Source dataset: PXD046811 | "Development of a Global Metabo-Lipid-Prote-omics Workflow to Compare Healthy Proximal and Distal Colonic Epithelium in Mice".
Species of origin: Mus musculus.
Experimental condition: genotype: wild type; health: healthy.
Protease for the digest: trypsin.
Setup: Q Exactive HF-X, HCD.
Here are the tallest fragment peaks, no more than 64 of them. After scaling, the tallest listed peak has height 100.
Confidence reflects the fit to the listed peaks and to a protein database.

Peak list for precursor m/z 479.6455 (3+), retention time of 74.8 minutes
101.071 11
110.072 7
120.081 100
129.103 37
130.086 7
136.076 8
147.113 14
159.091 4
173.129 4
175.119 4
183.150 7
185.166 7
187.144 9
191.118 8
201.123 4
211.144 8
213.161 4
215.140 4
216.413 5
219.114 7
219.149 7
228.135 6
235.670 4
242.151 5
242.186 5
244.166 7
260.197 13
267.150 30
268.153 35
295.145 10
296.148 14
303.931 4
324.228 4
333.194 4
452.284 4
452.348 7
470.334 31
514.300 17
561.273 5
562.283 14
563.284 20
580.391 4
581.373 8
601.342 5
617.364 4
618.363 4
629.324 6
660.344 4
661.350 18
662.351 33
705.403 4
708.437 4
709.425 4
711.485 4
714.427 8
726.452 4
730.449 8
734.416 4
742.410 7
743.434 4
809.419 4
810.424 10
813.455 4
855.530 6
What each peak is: 101.071 = immonium Q | 129.103 = y1-H2O | 130.086 = y1-NH3 | 147.113 = y1 | 187.144 = y3^2+ | 235.670 = y4^2+ | 242.186 = b2 | 260.197 = y2 | 324.228 = b3-NH3 | 470.334 = y4 | 708.437 = b7-H2O | 709.425 = b7-NH3 | 726.452 = b7 | 855.530 = y8
Suggested sequence: IKVIQGSLQPIIK
Est. probability: 99%
Chemical formula: C67H121N17O17; Calculated monoisotopic mass: 1435.9126 Da; Bond coverage: 7 of 12; From protein: Periostin (Postn, Q62009); Organism: Mus musculus; Order not fixed by the main ion series: I1-K2, V3-Q5, G6-S7, L8-Q9